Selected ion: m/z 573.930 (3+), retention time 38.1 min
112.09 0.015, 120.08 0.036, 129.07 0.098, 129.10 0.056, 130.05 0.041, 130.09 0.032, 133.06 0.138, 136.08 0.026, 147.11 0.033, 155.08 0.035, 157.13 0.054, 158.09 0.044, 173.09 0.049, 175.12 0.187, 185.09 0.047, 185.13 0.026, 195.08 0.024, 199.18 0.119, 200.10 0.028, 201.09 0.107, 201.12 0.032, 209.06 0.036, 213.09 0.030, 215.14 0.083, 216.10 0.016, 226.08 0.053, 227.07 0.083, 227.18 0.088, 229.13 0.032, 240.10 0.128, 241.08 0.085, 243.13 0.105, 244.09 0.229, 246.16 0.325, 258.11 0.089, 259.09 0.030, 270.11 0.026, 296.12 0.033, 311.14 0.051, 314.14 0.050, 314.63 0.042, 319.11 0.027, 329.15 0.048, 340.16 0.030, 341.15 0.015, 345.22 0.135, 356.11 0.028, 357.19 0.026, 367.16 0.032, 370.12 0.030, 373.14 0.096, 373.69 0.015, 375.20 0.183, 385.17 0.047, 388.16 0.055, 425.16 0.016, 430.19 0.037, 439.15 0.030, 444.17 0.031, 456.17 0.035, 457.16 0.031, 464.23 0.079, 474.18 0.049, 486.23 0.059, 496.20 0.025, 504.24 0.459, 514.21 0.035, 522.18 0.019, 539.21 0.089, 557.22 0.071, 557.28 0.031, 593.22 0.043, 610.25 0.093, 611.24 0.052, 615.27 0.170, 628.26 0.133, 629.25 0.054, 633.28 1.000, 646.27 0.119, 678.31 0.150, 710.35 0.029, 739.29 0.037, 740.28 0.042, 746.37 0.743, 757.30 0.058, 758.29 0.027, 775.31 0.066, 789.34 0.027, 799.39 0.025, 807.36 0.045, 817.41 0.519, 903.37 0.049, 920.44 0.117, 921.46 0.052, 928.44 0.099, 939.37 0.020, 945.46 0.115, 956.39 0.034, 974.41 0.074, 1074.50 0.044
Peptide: DQETTAEQALEEEAR 98%
Molecular formula: C68H110N20O32 | Explained intensity: 73% | Bonds covered: 12 of 14 | Protein's organism: Homo sapiens | Order not shown by the fragments: D1-Q2, T5-A6
Explained peaks:
- 175.12: y1
- 246.16: y2
- 375.20: y3
- 504.24: y4
- 633.28: y5
- 746.37: y6
- 373.69: y6²⁺
- 817.41: y7
- 945.46: y8
- 1074.50: y9
- 244.09: b2
- 373.14: b3
- 474.18: b4
- 646.27: b6
- 775.31: b7
- 903.37: b8
- 974.41: b9
- 158.09: y1-NH3
- 229.13: y2-NH3
- 357.19: y3-H2O
- 486.23: y4-H2O
- 615.27: y5-H2O
- 799.39: y7-H2O
- 928.44: y8-NH3
- 464.23: y8-H2O²⁺
- 226.08: b2-H2O
- 227.07: b2-NH3
- 356.11: b3-NH3
- 456.17: b4-H2O
- 457.16: b4-NH3
- 557.22: b5-H2O
- 628.26: b6-H2O
- 757.30: b7-H2O
- 758.29: b7-NH3
- 956.39: b9-H2O
- 216.10: a2
- 155.08: TA-H2O internal
- 157.13: AL-CO internal
- 173.09: TA internal
- 185.13: AL internal
- 200.10: QA internal
- 201.09: AE internal
- 215.14: LE-CO internal
- 240.10: QE-H2O internal
- 241.08: EE-H2O internal
- 243.13: LE internal
- 258.11: QE internal
- 259.09: EE internal
- 311.14: AEQ-H2O internal
- 329.15: AEQ internal
- 430.19: TAEQ internal
- 112.09: imm R-NH3

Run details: The sample material stems from Homo sapiens. enzyme=trypsin. Fragmentation mode: HCD.